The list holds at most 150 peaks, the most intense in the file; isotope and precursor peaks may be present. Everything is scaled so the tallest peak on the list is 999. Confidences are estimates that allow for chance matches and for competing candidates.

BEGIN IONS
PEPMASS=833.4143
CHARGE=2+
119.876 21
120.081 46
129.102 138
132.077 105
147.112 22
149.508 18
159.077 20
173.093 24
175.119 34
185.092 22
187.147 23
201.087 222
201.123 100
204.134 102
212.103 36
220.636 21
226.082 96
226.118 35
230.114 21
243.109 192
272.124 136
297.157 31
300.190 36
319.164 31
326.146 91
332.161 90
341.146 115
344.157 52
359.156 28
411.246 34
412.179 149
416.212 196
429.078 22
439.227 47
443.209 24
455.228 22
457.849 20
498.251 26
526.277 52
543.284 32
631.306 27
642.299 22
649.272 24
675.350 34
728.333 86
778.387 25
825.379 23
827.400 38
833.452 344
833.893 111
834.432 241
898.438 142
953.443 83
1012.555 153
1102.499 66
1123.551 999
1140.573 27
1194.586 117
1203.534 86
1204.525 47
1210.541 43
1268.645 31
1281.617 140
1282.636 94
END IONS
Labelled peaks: 159.077 = internal SA, 173.093 = a2, 175.119 = y1, 201.087 = b2, 201.123 = internal LS, 226.118 = internal PQ, 272.124 = b3, 297.157 = internal APQ, 411.246 = y3, 526.277 = y4, 543.284 = b6, 728.333 = y6, 827.400 = y7, 898.438 = y8, 1123.551 = y10, 1194.586 = y11, 1281.617 = y12
Candidates, best first: {"AEALSAPQAVSDDVHR": "99%"}
Modifications: none; Precursor error: +1.3 ppm; Share of listed intensity explained: 41%; Bonds covered: 11 of 15; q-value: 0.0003; Species: Nematostella vectensis; Observed mass: 1664.814 Da

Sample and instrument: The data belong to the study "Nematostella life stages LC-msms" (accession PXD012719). The biological material was derived from Nematostella vectensis. Digestion enzyme: trypsin. Instrument of acquisition: Q Exactive. Fragment m/z values are singly charged equivalents where a charge could be assigned, and as recorded otherwise.